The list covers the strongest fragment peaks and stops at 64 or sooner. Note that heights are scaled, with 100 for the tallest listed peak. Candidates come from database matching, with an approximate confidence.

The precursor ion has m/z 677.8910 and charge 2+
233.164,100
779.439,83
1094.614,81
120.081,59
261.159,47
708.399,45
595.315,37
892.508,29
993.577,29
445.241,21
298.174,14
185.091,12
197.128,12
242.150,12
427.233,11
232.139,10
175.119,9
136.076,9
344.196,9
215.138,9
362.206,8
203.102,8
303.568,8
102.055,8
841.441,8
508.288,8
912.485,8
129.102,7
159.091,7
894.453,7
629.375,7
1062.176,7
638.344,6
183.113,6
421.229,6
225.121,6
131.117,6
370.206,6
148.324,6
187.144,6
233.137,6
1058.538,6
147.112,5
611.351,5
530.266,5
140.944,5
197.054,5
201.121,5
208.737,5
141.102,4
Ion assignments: 120.081 (immonium F); 136.076 (immonium Y); 175.119 (y1); 183.113 (int. IS-H2O); 185.091 (int. TT-H2O); 187.144 (int. IT-CO); 197.128 (int. IT-H2O); 201.121 (int. IS); 203.102 (int. TT); 215.138 (int. IT); 232.139 (y2); 233.164 (a2); 261.159 (b2); 344.196 (b3-H2O); 362.206 (b3); 445.241 (b4-H2O); 508.288 (y4); 595.315 (y5); 629.375 (b6-H2O); 708.399 (y6); 779.439 (y7); 892.508 (y8); 993.577 (y9); 1094.614 (y10)
Likeliest peptide: FITTLAISYLGR
ID confidence: confident, 99%
Theoretical neutral mass: 1353.7656 Da
Precursor error: +1.3 ppm
Share of listed intensity explained: 79%
Bonds covered: 9 of 11
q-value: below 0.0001
Measured neutral mass: 1353.767 Da
Stretches of unproven order: F1-I2, Y9-L10

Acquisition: Sampled organism(s): Bos taurus. Recorded for this sample: strain: German Holstein; material: kidney cortex and medulla; medium: total mixed ration, 15% crude protein. The peptides result from digestion with trypsin. Acquisition instrument: Q Exactive HF.